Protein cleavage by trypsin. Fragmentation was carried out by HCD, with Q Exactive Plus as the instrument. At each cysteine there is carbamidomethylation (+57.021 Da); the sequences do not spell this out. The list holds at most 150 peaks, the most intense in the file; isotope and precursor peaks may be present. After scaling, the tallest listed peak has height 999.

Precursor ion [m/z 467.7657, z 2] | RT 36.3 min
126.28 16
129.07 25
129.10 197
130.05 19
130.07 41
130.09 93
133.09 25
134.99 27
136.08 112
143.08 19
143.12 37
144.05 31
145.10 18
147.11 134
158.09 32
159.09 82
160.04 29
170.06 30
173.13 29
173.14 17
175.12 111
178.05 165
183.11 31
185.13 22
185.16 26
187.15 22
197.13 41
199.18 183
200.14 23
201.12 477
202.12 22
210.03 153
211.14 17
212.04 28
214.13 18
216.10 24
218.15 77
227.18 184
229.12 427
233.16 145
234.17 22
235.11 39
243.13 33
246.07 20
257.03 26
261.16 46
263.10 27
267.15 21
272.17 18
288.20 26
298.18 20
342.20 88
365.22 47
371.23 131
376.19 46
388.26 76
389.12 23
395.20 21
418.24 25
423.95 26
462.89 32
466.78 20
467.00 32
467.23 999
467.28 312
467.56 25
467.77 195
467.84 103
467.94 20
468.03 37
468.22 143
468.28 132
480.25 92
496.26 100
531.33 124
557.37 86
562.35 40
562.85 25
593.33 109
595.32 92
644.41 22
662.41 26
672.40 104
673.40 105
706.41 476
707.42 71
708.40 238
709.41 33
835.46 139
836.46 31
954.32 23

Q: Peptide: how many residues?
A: It has 8 residues.

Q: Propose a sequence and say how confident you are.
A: VEIIDFAK (0.99)

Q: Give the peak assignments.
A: 201.12 a2; 706.41 y6; 229.12 b2; 129.10 y1-H2O; 467.77 p^2+; 835.46 y7; 147.11 y1; 593.33 y5; 130.09 y1-NH3; 480.25 y4; 342.20 b3; 218.15 y2; 707.42 y6 iso1; 365.22 y3; 376.19 internal IDF; 836.46 y7 iso1; 200.14 y2-H2O; 202.12 a2 iso1

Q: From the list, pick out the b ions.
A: b2 and b3.